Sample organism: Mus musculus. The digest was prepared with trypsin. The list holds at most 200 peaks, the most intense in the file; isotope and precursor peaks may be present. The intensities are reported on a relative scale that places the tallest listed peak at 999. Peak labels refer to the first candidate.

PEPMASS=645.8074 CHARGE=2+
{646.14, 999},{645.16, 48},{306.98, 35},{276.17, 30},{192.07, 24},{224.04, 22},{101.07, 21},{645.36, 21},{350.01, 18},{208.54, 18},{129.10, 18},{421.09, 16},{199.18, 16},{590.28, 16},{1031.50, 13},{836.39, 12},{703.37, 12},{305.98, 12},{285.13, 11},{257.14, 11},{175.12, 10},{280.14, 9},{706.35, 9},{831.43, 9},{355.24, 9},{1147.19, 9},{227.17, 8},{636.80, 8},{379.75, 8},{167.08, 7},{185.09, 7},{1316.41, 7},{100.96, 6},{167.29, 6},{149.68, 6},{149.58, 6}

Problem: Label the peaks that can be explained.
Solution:
mz,ion
101.07,a_1
175.12,y_1
276.17,y_2
590.28,y_5
636.80,precursor-H2O++
703.37,y_6
831.43,y_7
1031.50,y_9

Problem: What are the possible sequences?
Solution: {"QMAEQIAQDTR": "99%"}

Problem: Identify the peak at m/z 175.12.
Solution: You are looking at y_1 at m/z 175.12, which corresponds to the last residue (R), charge 1+.